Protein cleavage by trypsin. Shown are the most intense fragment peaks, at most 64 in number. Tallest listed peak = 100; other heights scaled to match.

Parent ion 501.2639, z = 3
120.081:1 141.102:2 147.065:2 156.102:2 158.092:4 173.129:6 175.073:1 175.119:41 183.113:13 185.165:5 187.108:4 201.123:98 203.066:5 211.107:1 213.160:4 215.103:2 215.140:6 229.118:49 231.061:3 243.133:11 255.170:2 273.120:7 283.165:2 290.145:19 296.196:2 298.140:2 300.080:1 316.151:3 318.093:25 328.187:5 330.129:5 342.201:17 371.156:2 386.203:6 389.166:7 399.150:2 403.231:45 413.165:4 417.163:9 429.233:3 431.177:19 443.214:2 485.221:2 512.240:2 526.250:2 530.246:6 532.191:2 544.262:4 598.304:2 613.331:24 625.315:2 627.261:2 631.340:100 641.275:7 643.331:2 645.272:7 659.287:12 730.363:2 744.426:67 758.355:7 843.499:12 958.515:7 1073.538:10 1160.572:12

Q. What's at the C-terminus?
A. Arginine (R)

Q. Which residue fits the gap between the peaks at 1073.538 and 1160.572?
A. They sit 87.034 apart, and that matches serine (S) (residue mass 87.032).

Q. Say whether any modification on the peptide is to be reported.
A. Nope.

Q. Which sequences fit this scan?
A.
1. DLLSDDVLEVIDR - high

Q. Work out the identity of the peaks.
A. y5 = 631.340, a2 = 201.123, y6 = 744.426, b2 = 229.118, y3 = 403.231, y1 = 175.119, int. SDD = 318.093, y5-H2O = 613.331, y2 = 290.145, int. LSDD = 431.177, b3 = 342.201, b6 = 659.287, y10 = 1160.572, y7 = 843.499, int. LE = 243.133, y9 = 1073.538, int. SDDV = 417.163, y8 = 958.515, y2-NH3 = 273.120, b7 = 758.355, b6-H2O = 641.275, int. LE-CO = 215.140, y3-NH3 = 386.203, int. DVL = 328.187, int. DDV = 330.129, int. VL-CO = 185.165, int. SD = 203.066, y1-NH3 = 158.092, b5 = 544.262, int. DV-CO = 187.108, int. VL = 213.160, b4 = 429.233, int. LSD = 316.151, int. DD = 231.061, int. DDVL = 443.214, b5-H2O = 526.250, a7 = 730.363, int. DV = 215.103, int. LSD-H2O = 298.140, b2-H2O = 211.107, int. SDD-H2O = 300.080, int. SD-CO = 175.073